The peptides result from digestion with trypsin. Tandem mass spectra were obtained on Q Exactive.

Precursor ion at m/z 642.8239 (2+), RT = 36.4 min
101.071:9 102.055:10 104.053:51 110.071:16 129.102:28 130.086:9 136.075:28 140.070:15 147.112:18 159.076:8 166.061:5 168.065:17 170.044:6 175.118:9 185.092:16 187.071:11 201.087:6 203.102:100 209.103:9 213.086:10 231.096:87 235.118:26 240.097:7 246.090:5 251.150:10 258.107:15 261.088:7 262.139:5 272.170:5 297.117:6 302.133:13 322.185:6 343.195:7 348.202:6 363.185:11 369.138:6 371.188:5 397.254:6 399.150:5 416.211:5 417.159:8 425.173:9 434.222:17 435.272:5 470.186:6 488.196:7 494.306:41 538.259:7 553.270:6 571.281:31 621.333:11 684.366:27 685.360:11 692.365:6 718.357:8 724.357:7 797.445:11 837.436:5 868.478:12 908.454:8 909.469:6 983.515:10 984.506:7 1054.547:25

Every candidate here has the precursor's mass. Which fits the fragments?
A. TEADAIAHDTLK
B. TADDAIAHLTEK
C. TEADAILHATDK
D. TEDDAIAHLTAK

C

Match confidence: 99%
Assignments: {"y1 +K": 147.11, "y2 +D": 262.14, "y3 +T": 363.19, "y4 +A": 434.22, "y5 +H": 571.28, "y6 +L": 684.37, "y7 +I": 797.45, "y8 +A": 868.48, "y9 +D": 983.52, "y10 +A": 1054.55, "b2 +TE": 231.10, "b3 +A": 302.13, "b4 +D": 417.16, "b5 +A": 488.20, "y1-18": 129.10, "y1-17": 130.09, "y4-18": 416.21, "y5-18": 553.27, "b2-18": 213.09, "b4-18": 399.15, "b5-18": 470.19, "a2": 203.10, "int AD-28": 159.08, "int AD": 187.07, "int EA": 201.09, "int HA": 209.10, "int LH": 251.15, "int ADA": 258.11, "int LHA": 322.19, "int ADAI": 371.19, "int HATD": 425.17, "int AILH": 435.27, "imm E": 102.06, "imm H": 110.07}
Probably co-isolated: GGMEALDDPHIK (2+, m/z 641.81): b3 246.09, y3 397.25, y4 494.31, y6 724.36, y7 837.44